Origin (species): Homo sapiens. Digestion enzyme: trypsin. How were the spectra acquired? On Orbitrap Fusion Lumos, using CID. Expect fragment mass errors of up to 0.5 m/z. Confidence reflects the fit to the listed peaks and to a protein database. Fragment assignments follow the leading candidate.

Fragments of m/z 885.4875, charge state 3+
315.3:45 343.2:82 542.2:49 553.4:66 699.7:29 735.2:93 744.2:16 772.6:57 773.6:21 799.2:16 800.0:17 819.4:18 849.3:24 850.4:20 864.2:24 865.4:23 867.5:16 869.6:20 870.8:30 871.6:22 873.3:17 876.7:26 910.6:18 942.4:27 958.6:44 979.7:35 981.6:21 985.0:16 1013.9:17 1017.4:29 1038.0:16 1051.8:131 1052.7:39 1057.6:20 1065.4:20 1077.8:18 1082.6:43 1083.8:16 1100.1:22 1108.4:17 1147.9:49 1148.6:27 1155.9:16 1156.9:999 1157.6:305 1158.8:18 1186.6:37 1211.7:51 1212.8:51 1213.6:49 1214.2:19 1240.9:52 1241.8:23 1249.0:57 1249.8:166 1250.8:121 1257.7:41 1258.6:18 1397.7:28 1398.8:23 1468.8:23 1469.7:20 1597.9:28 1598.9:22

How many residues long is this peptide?
Number of residues: 19.

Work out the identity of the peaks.
y5 (553.4); y6 +K[TMT6plex] (910.6); y7 +A (981.6); y8 +T (1082.6); y9 +E (1211.7); y10 +W (1397.7); y10^2 (699.7); y11 +A (1468.8); y11^2 (735.2); y12 +E (1597.9); b5 (772.6); b6 +W (958.6); b7 +V (1057.6); b8 +E (1186.6); b9 +A (1257.7); b14^2 (1051.8); b15^2 +P (1100.1); b18^2 +IPA (1240.9); a1 (315.3); y3 or b1 (343.2); y18^2 or b16^2 (1156.9); b5 13C (773.6); y8 13C (1083.8); b9 13C (1258.6); y10 13C (1398.8); y11 13C (1469.7); y12 13C (1598.9)

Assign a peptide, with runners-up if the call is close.
[TMT6plex]-IPSNMWVEAWETAK[TMT6plex]PIPAR
ID confidence: 0.99
Also possible: none

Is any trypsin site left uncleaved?
No missed cleavages.